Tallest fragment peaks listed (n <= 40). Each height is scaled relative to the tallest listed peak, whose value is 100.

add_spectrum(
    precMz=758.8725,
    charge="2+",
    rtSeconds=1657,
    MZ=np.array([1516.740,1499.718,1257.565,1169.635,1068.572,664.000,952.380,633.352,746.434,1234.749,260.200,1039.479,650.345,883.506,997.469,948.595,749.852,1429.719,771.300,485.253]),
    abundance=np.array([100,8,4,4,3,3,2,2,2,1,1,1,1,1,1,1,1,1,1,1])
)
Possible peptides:
* SMETANHILMEIK, 90%
Modified residues: none; Precursor error: -8.0 ppm; Bond coverage: 8 of 12; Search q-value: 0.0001; Source protein: protein kinase C (PDIGIT_LOCUS698, A0A9W4U1V7); Location: 583-595; Precursor neutral mass: 1515.730 Da; Cleavage: one end was not made by the enzyme; Residues whose order the peaks leave open: M2-E3, A5-N6, M10-E11, I12-K13
Explained peaks: 260.20 y2+, 633.35 y5+, 746.43 y6+, 883.51 y7+, 1068.57 y9+, 1169.64 y10+, 1429.72 y12+, 771.30 b7+, 997.47 b9+, 1257.57 b11+, 1516.74 precursor+

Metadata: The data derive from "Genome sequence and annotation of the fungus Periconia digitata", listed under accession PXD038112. The sample is from Periconia digitata. The sample: strain: Y3 (CNCM I-4278); material: mycelium. The digestion used trypsin. The data come from timsTOF Pro.